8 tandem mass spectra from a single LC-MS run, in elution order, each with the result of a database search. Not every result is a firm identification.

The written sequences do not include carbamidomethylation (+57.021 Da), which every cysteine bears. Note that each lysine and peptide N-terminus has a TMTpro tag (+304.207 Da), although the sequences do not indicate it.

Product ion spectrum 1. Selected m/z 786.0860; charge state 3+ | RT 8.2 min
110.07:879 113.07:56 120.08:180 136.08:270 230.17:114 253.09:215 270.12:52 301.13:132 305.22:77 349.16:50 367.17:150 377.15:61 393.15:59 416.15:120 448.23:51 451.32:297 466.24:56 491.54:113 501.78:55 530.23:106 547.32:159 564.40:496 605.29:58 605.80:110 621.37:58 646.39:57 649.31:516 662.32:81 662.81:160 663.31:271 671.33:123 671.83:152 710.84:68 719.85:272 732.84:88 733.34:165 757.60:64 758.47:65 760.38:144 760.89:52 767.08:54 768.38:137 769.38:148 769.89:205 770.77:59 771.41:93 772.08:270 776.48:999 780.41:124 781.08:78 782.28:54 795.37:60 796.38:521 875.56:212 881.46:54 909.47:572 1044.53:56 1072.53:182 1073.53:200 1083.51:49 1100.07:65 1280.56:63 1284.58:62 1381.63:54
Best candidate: DNDFIYHDR[+0.9840]VPDLK (confidence 95%)
Elemental formula: C94[13C]14H164N22[15N]4O32
Calculated mass: 2355.2356 Da
Intensity explained: 63%
Fragment matches:
110.07 879 immonium H
113.07 56 unassigned
120.08 180 immonium F
136.08 270 immonium Y
230.17 114 unassigned
253.09 215 int HD
270.12 52 unassigned
301.13 132 int YH
305.22 77 intact tag
349.16 50 unassigned
367.17 150 unassigned
377.15 61 int NDF
393.15 59 unassigned
416.15 120 int YHD
448.23 51 unassigned
451.32 297 y1
466.24 56 unassigned
491.54 113 unassigned
501.78 55 unassigned
530.23 106 unassigned
547.32 159 unassigned
564.40 496 y2
605.29 58 b7^2
605.80 110 unassigned
621.37 58 unassigned
646.39 57 unassigned
649.31 516 b3
662.32 81 unassigned
662.81 160 b8^2
663.31 271 unassigned
671.33 123 unassigned
671.83 152 unassigned
710.84 68 unassigned
719.85 272 unassigned
732.84 88 b9-17^2
733.34 165 unassigned
757.60 64 unassigned
758.47 65 y4-18
760.38 144 unassigned
760.89 52 unassigned
767.08 54 unassigned
768.38 137 a4
769.38 148 unassigned
769.89 205 unassigned
770.77 59 unassigned
771.41 93 unassigned
772.08 270 unassigned
776.48 999 y4
780.41 124 prec-17^3
781.08 78 unassigned
782.28 54 unassigned
795.37 60 unassigned
796.38 521 b4
875.56 212 y5
881.46 54 a5
909.47 572 b5
1044.53 56 a6
1072.53 182 b6
1073.53 200 b6+i
1083.51 49 unassigned
1100.07 65 unassigned
1280.56 63 unassigned
1284.58 62 unassigned
1381.63 54 unassigned

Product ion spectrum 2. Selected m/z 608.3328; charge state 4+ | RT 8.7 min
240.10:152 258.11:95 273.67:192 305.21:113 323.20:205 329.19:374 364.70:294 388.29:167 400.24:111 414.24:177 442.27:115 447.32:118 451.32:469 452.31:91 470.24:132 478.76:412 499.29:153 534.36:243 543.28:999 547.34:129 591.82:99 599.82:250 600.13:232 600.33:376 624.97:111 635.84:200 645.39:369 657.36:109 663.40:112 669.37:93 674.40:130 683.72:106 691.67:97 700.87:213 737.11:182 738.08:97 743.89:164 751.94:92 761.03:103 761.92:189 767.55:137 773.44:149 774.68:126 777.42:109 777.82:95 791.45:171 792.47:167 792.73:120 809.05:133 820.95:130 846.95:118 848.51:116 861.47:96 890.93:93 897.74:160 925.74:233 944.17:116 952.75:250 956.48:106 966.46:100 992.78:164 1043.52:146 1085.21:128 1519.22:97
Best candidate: HSQAVEELAEQLEQT[-18.0106]K (confidence 85%)
Elemental formula: C93[13C]14H174N24[15N]4O35
Calculated mass: 2429.3047 Da
Intensity explained: 40%
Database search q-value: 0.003
Fragment matches:
240.10 152 unassigned
258.11 95 unassigned
273.67 192 unassigned
305.21 113 intact tag
323.20 205 y3-17^2
329.19 374 b3^2
364.70 294 b4^2
388.29 167 unassigned
400.24 111 unassigned
414.24 177 b5^2
442.27 115 b1
447.32 118 unassigned
451.32 469 y1
452.31 91 unassigned
470.24 132 b6-17^2
478.76 412 b6^2
499.29 153 unassigned
534.36 243 y2
543.28 999 b7^2
547.34 129 unassigned
591.82 99 unassigned
599.82 250 b8^2
600.13 232 unassigned
600.33 376 unassigned
624.97 111 unassigned
635.84 200 unassigned
645.39 369 y3-17
657.36 109 b3
663.40 112 unassigned
669.37 93 unassigned
674.40 130 unassigned
683.72 106 unassigned
691.67 97 unassigned
700.87 213 unassigned
737.11 182 unassigned
738.08 97 unassigned
743.89 164 unassigned
751.94 92 unassigned
761.03 103 unassigned
761.92 189 unassigned
767.55 137 unassigned
773.44 149 y4-18
774.68 126 unassigned
777.42 109 unassigned
777.82 95 unassigned
791.45 171 y4
792.47 167 unassigned
792.73 120 unassigned
809.05 133 unassigned
820.95 130 unassigned
846.95 118 unassigned
848.51 116 unassigned
861.47 96 unassigned
890.93 93 unassigned
897.74 160 unassigned
925.74 233 unassigned
944.17 116 unassigned
952.75 250 unassigned
956.48 106 unassigned
966.46 100 unassigned
992.78 164 unassigned
1043.52 146 unassigned
1085.21 128 unassigned
1519.22 97 unassigned

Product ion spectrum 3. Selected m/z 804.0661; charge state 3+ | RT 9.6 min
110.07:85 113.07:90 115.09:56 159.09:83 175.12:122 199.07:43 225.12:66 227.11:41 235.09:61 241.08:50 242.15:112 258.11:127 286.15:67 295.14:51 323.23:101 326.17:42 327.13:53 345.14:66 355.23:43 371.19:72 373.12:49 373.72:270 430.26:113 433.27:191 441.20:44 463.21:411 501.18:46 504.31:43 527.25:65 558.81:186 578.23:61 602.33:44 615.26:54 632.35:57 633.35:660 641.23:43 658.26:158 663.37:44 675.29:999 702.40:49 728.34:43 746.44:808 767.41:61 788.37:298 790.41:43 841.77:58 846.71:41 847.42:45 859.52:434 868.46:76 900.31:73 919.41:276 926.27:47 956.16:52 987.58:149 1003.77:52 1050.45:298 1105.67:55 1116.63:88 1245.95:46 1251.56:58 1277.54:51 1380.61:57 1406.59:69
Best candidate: QAEILQESRMMIPDCQR picked at isotope +1 (confidence 80%) or QAEILQ[+0.9840]ESRMMIPDCQR (confidence 5%)
Fragment matches, taking the likeliest candidate:
110.07 85 unassigned
113.07 90 unassigned
115.09 56 unassigned
159.09 83 unassigned
175.12 122 y1
199.07 43 unassigned
225.12 66 unassigned
227.11 41 unassigned
235.09 61 unassigned
241.08 50 unassigned
242.15 112 int LQ
258.11 127 int QE
286.15 67 y2-17
295.14 51 unassigned
323.23 101 unassigned
326.17 42 int IPD
327.13 53 int QES-18
345.14 66 int QES
355.23 43 int ILQ
371.19 72 int LQE
373.12 49 int PDC
373.72 270 unassigned
430.26 113 unassigned
433.27 191 b1
441.20 44 unassigned
463.21 411 y3
501.18 46 int PDCQ
504.31 43 b2
527.25 65 unassigned
558.81 186 unassigned
578.23 61 y4
602.33 44 unassigned
615.26 54 unassigned
632.35 57 unassigned
633.35 660 b3
641.23 43 unassigned
658.26 158 y5-17
663.37 44 unassigned
675.29 999 y5
702.40 49 unassigned
728.34 43 unassigned
746.44 808 b4
767.41 61 unassigned
788.37 298 y6
790.41 43 unassigned
841.77 58 unassigned
846.71 41 unassigned
847.42 45 unassigned
859.52 434 b5
868.46 76 unassigned
900.31 73 unassigned
919.41 276 y7
926.27 47 unassigned
956.16 52 unassigned
987.58 149 b6
1003.77 52 unassigned
1050.45 298 y8
1105.67 55 unassigned
1116.63 88 b7
1245.95 46 unassigned
1251.56 58 unassigned
1277.54 51 unassigned
1380.61 57 unassigned
1406.59 69 unassigned

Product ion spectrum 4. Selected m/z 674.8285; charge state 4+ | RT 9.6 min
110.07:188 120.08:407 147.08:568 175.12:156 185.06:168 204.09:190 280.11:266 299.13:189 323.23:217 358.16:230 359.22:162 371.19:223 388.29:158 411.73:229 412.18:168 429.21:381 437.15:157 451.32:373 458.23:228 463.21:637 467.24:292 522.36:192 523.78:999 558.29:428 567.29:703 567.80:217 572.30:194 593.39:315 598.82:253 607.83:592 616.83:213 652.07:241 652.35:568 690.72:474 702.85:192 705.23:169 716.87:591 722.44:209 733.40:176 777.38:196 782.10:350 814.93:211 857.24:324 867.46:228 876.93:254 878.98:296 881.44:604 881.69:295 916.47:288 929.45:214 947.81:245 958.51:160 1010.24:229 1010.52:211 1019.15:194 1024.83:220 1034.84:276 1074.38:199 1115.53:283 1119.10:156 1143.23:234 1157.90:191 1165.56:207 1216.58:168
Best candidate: AYHEQLSVAEITNACFEPANQ (confidence 90%)
Elemental formula: C111[13C]7H179N29[15N]2O39S
Calculated mass: 2695.2873 Da
Intensity explained: 38%
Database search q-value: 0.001
Fragment matches:
110.07 188 immonium H
120.08 407 immonium F
147.08 568 y1
175.12 156 unassigned
185.06 168 unassigned
204.09 190 unassigned
280.11 266 unassigned
299.13 189 unassigned
323.23 217 unassigned
358.16 230 unassigned
359.22 162 unassigned
371.19 223 unassigned
388.29 158 unassigned
411.73 229 unassigned
412.18 168 y4-17
429.21 381 y4
437.15 157 int CFE
451.32 373 unassigned
458.23 228 b5-18^2
463.21 637 unassigned
467.24 292 b5^2
522.36 192 unassigned
523.78 999 b6^2
558.29 428 b7-18^2
567.29 703 b7^2
567.80 217 unassigned
572.30 194 unassigned
593.39 315 unassigned
598.82 253 unassigned
607.83 592 b8-18^2
616.83 213 b8^2
652.07 241 unassigned
652.35 568 b9^2
690.72 474 unassigned
702.85 192 unassigned
705.23 169 unassigned
716.87 591 b10^2
722.44 209 unassigned
733.40 176 unassigned
777.38 196 unassigned
782.10 350 unassigned
814.93 211 b12-18^2
857.24 324 unassigned
867.46 228 unassigned
876.93 254 unassigned
878.98 296 unassigned
881.44 604 unassigned
881.69 295 unassigned
916.47 288 b14^2
929.45 214 unassigned
947.81 245 unassigned
958.51 160 unassigned
1010.24 229 unassigned
1010.52 211 unassigned
1019.15 194 unassigned
1024.83 220 unassigned
1034.84 276 unassigned
1074.38 199 unassigned
1115.53 283 unassigned
1119.10 156 unassigned
1143.23 234 unassigned
1157.90 191 unassigned
1165.56 207 unassigned
1216.58 168 unassigned

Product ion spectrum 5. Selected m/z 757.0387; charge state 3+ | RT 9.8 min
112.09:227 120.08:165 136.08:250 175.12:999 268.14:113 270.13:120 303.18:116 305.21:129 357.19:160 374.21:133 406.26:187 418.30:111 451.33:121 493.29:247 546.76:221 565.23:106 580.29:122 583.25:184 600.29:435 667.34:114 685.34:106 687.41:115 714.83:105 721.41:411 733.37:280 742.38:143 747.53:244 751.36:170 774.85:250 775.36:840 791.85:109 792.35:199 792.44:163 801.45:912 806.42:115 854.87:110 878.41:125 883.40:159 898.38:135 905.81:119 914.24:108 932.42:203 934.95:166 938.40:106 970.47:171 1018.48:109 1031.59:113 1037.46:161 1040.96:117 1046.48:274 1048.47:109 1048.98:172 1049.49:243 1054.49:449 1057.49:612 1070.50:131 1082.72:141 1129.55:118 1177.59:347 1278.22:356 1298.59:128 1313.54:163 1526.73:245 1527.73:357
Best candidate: TSIDAYDNFDNISLAQR, carrying a sodium ion in place of a proton (+21.982 Da) at an undetermined site (confidence 90%)
Fragment matches:
112.09 227 immonium R-17
120.08 165 immonium F
136.08 250 immonium Y
175.12 999 y1
268.14 113 unassigned
270.13 120 unassigned
303.18 116 y2
305.21 129 intact tag
357.19 160 y3-17
374.21 133 y3
406.26 187 b1
418.30 111 unassigned
451.33 121 unassigned
493.29 247 b2
546.76 221 unassigned
565.23 106 unassigned
580.29 122 unassigned
583.25 184 unassigned
600.29 435 y10^2
667.34 114 unassigned
685.34 106 unassigned
687.41 115 y6
714.83 105 unassigned
721.41 411 b4
733.37 280 unassigned
742.38 143 unassigned
747.53 244 unassigned
751.36 170 prec-17^3
774.85 250 y13^2
775.36 840 unassigned
791.85 109 unassigned
792.35 199 unassigned
792.44 163 b5
801.45 912 y7
806.42 115 unassigned
854.87 110 unassigned
878.41 125 unassigned
883.40 159 unassigned
898.38 135 unassigned
905.81 119 unassigned
914.24 108 unassigned
932.42 203 y16^2
934.95 166 unassigned
938.40 106 unassigned
970.47 171 unassigned
1018.48 109 unassigned
1031.59 113 unassigned
1037.46 161 unassigned
1040.96 117 unassigned
1046.48 274 unassigned
1048.47 109 unassigned
1048.98 172 unassigned
1049.49 243 unassigned
1054.49 449 unassigned
1057.49 612 unassigned
1070.50 131 unassigned
1082.72 141 unassigned
1129.55 118 unassigned
1177.59 347 unassigned
1278.22 356 unassigned
1298.59 128 unassigned
1313.54 163 unassigned
1526.73 245 unassigned
1527.73 357 unassigned

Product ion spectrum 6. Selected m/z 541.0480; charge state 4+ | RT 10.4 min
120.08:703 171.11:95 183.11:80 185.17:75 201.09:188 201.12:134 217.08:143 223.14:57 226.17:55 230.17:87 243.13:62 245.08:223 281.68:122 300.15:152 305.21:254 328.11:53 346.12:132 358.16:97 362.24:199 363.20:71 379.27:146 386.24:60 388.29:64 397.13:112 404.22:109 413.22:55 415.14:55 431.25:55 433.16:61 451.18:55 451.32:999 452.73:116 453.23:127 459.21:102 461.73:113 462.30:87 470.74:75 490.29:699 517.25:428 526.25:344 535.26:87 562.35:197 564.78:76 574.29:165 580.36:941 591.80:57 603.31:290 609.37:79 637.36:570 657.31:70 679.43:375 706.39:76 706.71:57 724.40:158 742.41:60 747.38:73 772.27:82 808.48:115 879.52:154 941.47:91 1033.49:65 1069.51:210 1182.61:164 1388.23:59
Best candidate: GQFSTDELVAEVEK picked at isotope +1 (confidence 99%)
Elemental formula: C83[13C]14H156N18[15N]4O32
Calculated mass: 2159.1607 Da
Intensity explained: 68%
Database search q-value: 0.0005
Fragment matches:
120.08 703 immonium F
171.11 95 int VA
183.11 80 unassigned
185.17 75 unassigned
201.09 188 int AE
201.12 134 unassigned
217.08 143 int TD
223.14 57 unassigned
226.17 55 y1^2
230.17 87 unassigned
243.13 62 int EL
245.08 223 int DE
281.68 122 y2-18^2
300.15 152 int VAE
305.21 254 intact tag
328.11 53 int TDE-18
346.12 132 int TDE
358.16 97 int DEL
362.24 199 b1
363.20 71 unassigned
379.27 146 unassigned
386.24 60 unassigned
388.29 64 unassigned
397.13 112 unassigned
404.22 109 unassigned
413.22 55 unassigned
415.14 55 unassigned
431.25 55 y5-18^2
433.16 61 int STDE
451.18 55 int FSTD
451.32 999 y1
452.73 116 unassigned
453.23 127 unassigned
459.21 102 int TDEL
461.73 113 unassigned
462.30 87 a2
470.74 75 unassigned
490.29 699 b2
517.25 428 unassigned
526.25 344 unassigned
535.26 87 unassigned
562.35 197 y2-18
564.78 76 unassigned
574.29 165 unassigned
580.36 941 y2
591.80 57 unassigned
603.31 290 unassigned
609.37 79 a3
637.36 570 b3
657.31 70 unassigned
679.43 375 y3
706.39 76 b4-18
706.71 57 unassigned
724.40 158 b4
742.41 60 unassigned
747.38 73 unassigned
772.27 82 unassigned
808.48 115 y4
879.52 154 y5
941.47 91 unassigned
1033.49 65 unassigned
1069.51 210 b7
1182.61 164 b8
1388.23 59 unassigned

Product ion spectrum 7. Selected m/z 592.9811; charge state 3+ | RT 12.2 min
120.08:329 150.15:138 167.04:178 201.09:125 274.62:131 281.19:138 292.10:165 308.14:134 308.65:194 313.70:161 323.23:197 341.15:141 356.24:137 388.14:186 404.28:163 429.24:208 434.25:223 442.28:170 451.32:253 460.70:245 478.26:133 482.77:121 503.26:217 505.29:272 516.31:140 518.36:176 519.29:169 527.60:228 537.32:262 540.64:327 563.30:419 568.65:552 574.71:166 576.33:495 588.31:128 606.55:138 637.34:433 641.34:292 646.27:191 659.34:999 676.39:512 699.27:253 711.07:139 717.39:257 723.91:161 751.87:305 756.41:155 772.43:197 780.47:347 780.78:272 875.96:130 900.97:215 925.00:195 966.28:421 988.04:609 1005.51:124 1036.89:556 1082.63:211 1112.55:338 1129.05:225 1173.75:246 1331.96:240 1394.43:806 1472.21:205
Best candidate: EELAEELAS[-18.0106]SLSGR (confidence 35%)
Fragment matches:
120.08 329 unassigned
150.15 138 unassigned
167.04 178 unassigned
201.09 125 unassigned
274.62 131 unassigned
281.19 138 unassigned
292.10 165 unassigned
308.14 134 unassigned
308.65 194 unassigned
313.70 161 unassigned
323.23 197 unassigned
341.15 141 unassigned
356.24 137 unassigned
388.14 186 unassigned
404.28 163 unassigned
429.24 208 unassigned
434.25 223 b1
442.28 170 unassigned
451.32 253 unassigned
460.70 245 unassigned
478.26 133 unassigned
482.77 121 unassigned
503.26 217 unassigned
505.29 272 unassigned
516.31 140 unassigned
518.36 176 unassigned
519.29 169 y5
527.60 228 unassigned
537.32 262 unassigned
540.64 327 unassigned
563.30 419 b2
568.65 552 unassigned
574.71 166 unassigned
576.33 495 unassigned
588.31 128 y6
606.55 138 unassigned
637.34 433 unassigned
641.34 292 y7-18
646.27 191 unassigned
659.34 999 y7
676.39 512 b3
699.27 253 unassigned
711.07 139 unassigned
717.39 257 unassigned
723.91 161 unassigned
751.87 305 unassigned
756.41 155 unassigned
772.43 197 y8
780.47 347 unassigned
780.78 272 unassigned
875.96 130 unassigned
900.97 215 unassigned
925.00 195 unassigned
966.28 421 unassigned
988.04 609 unassigned
1005.51 124 b6
1036.89 556 unassigned
1082.63 211 unassigned
1112.55 338 unassigned
1129.05 225 unassigned
1173.75 246 unassigned
1331.96 240 unassigned
1394.43 806 unassigned
1472.21 205 unassigned

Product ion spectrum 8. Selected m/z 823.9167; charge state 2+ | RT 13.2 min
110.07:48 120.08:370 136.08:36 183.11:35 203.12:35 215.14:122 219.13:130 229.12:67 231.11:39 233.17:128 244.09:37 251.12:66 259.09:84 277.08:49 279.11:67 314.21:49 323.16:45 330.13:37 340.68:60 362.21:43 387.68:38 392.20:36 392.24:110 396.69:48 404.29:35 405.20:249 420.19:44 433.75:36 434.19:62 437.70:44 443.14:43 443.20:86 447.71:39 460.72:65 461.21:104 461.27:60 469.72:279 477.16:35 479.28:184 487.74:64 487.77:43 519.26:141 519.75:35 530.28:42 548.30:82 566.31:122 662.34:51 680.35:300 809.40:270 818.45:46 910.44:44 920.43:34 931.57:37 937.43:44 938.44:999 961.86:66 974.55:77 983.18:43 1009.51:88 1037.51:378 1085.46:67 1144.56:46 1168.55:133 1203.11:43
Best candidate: SSSNEEVMFLTV (confidence 99%)
Elemental formula: C65[13C]7H116N14[15N]2O25S
Calculated mass: 1645.8194 Da
Intensity explained: 62%
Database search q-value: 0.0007
Fragment matches:
110.07 48 unassigned
120.08 370 immonium F
136.08 36 unassigned
183.11 35 unassigned
203.12 35 unassigned
215.14 122 int LT
219.13 130 y2
229.12 67 int EV
231.11 39 int VM
233.17 128 unassigned
244.09 37 int NE
251.12 66 int MF-28
259.09 84 int EE
277.08 49 unassigned
279.11 67 int MF
314.21 49 y3-18
323.16 45 unassigned
330.13 37 unassigned
340.68 60 unassigned
362.21 43 int FLT
387.68 38 unassigned
392.20 36 int MFL
392.24 110 b1
396.69 48 unassigned
404.29 35 unassigned
405.20 249 unassigned
420.19 44 unassigned
433.75 36 unassigned
434.19 62 unassigned
437.70 44 unassigned
443.14 43 unassigned
443.20 86 unassigned
447.71 39 unassigned
460.72 65 unassigned
461.21 104 unassigned
461.27 60 b2-18
469.72 279 unassigned
477.16 35 unassigned
479.28 184 b2
487.74 64 unassigned
487.77 43 unassigned
519.26 141 unassigned
519.75 35 unassigned
530.28 42 unassigned
548.30 82 b3-18
566.31 122 b3
662.34 51 b4-18
680.35 300 b4
809.40 270 b5
818.45 46 unassigned
910.44 44 a6
920.43 34 b6-18
931.57 37 unassigned
937.43 44 unassigned
938.44 999 b6
961.86 66 unassigned
974.55 77 unassigned
983.18 43 unassigned
1009.51 88 a7
1037.51 378 b7
1085.46 67 unassigned
1144.56 46 unassigned
1168.55 133 b8
1203.11 43 unassigned

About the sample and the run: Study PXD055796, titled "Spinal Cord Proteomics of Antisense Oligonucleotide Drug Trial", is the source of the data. Material from Homo sapiens was analysed. Post-mortem spinal cord tissue from C9orf72 ALS patients treated with the antisense oligonucleotide BIIB078, untreated C9orf72 ALS cases and controls was profiled by global proteomics to assess target engagement and proteome changes. Samples were TMT-multiplexed in two batches, each fractionated offline by high-pH reversed-phase chromatography. Sample details: run type: fraction series; material: spinal cord tissue; extract: high-pH reversed-phase peptide fraction; fraction: 60. The protease used was trypsin. The instrument in this experiment was Orbitrap Astral; ions were fragmented by HCD.